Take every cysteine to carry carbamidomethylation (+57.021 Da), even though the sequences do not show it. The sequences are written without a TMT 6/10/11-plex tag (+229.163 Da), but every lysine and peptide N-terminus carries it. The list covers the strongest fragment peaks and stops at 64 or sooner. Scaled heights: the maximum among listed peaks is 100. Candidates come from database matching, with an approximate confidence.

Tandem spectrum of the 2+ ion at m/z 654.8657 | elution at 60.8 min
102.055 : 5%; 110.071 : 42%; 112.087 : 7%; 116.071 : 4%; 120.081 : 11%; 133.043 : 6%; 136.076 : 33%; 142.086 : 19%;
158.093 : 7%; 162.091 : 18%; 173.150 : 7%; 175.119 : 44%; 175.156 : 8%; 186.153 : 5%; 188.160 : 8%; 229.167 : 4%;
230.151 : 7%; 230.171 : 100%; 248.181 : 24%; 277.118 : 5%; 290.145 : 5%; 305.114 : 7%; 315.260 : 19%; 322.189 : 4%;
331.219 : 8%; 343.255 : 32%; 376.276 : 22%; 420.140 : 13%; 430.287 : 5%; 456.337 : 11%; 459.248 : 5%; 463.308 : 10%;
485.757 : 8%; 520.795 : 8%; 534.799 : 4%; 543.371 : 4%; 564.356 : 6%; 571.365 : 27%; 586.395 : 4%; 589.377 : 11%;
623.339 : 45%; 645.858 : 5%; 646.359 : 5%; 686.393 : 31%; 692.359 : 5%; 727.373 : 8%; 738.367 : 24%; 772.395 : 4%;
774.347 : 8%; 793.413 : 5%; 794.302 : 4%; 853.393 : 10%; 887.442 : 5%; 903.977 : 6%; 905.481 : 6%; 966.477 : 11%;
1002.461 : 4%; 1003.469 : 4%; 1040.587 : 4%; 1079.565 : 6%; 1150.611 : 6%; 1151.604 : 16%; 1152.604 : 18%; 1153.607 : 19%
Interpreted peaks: {"imm(C(cam))": 133.043, "cleaved tag": 230.171, "a1": 315.260, "b1": 343.255, "y1": 376.276, "b2": 456.337, "y2": 463.308, "a3": 543.371, "b3": 571.365, "y3": 623.339, "prec-H2O^2": 645.858, "prec-NH3^2": 646.359, "b4": 686.393, "y4": 738.367, "y5": 853.393, "y6": 966.477}
Top candidate: LIDN[Deamidated]CSK, probability 0.99
Modified residues: deamidation on N4
Formula: C50[13C]8H99N11[15N]2O18S
Calculated mass: 1307.7161 Da
Matched intensity: 43%
Bond coverage: 6 of 6
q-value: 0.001
Protein: Complement factor I (CFI, A0A8I3Q318)
Location: 507-513
Taxon: Canis lupus

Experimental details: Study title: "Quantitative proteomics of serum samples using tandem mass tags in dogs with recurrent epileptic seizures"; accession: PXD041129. Derived from Canis lupus. Experimental condition: material: serum. The proteins were cleaved with trypsin. Acquisition was done on Q Exactive.